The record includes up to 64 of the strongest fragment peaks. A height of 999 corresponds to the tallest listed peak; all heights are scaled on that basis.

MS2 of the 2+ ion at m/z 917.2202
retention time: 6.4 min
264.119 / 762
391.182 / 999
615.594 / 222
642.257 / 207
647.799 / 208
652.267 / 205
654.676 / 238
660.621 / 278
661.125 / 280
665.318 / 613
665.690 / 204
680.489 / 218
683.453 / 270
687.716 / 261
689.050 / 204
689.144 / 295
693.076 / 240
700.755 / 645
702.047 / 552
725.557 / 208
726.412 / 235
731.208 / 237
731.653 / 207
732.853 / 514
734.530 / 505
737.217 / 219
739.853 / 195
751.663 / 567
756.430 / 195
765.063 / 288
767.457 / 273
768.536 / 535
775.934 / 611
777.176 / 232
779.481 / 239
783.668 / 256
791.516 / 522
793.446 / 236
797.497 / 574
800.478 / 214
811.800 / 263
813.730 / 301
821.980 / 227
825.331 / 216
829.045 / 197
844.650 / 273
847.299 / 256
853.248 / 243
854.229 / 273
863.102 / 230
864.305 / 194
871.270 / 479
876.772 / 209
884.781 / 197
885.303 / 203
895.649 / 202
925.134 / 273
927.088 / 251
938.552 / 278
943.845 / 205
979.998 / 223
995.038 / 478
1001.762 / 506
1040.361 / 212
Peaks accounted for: nothing assigned
Sequence: none found

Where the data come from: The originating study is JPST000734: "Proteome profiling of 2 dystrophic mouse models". Sample species: Mus musculus. Conditions of this sample: strain: C57BL/6 background; material: tibialis anterior muscle; health: mixed: healthy and Duchenne muscular dystrophy models; time: 80 weeks of age; multiplexed genotypes: wild type, mdx, mdx52 (3 mice each); fraction: IEF fraction 57. The proteins underwent trypsin digestion. The mass spectrometer used was Q Exactive, with HCD as the fragmentation method.